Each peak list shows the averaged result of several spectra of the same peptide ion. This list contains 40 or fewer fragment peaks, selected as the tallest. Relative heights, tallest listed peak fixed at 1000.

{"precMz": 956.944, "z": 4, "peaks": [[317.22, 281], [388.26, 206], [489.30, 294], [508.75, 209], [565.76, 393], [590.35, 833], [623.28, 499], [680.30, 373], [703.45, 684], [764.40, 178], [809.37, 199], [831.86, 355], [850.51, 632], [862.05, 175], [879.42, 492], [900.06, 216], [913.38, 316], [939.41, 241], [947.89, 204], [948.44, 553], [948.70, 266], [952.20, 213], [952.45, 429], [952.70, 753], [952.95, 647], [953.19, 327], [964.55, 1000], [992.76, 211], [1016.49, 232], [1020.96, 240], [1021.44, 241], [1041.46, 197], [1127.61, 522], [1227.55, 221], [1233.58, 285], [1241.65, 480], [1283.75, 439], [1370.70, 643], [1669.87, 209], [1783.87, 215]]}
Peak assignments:
y3+ +GLK: 317.22
y4+ +A: 388.26
y5+ +T: 489.30
y6+ +T: 590.35
y7+ +I: 703.45
y8+ +F: 850.51
y9+ +N: 964.55
y10+ +Y: 1127.61
y16+: 1669.87
y23++: 1233.58
b7+: 764.40
b8+ +D: 879.42
b9+ +H: 1016.49
b9++: 508.75
b10++ +N: 565.76
b11++ +D: 623.28
b12++ +N: 680.30
b15++ +TSD: 831.86
b16++ +Y: 913.38
b18++ +SK: 1020.96
b23++: 1227.55
b25+++ +EN[+0.9840]: 900.06
b28+++ +YNF: 1041.46
b17-H2O++: 947.89
precursor-H2O++++: 952.45
precursor-NH3++++: 952.70
precursor-NH3++++ 13C: 952.95
precursor-NH3++++ 13C2: 953.19
b18++ 13C: 1021.44
Peptide call: KGNTSLYDHNDNTSDYSKN[+0.9840]GAGIEN[+0.9840]YNFITTAGLK
Match probability: 0.95
Runners-up: KGNTSLYDHNDN[+0.9840]TSDYSKN[+0.9840]GAGIENYNFITTAGLK, 0.05
Mods: deamidation on N19 and deamidation on N25 | Chemical formula: C164H246N44O62 | Matched intensity: 76% | Cleavages seen: 19 of 34 | Residues the ladder does not order: K1-Y7, T13-D15, S17-K18, G20-I23, E24-N25, G33-K35

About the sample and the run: Sampled organism(s): Escherichia coli. Fragment ions were generated by HCD.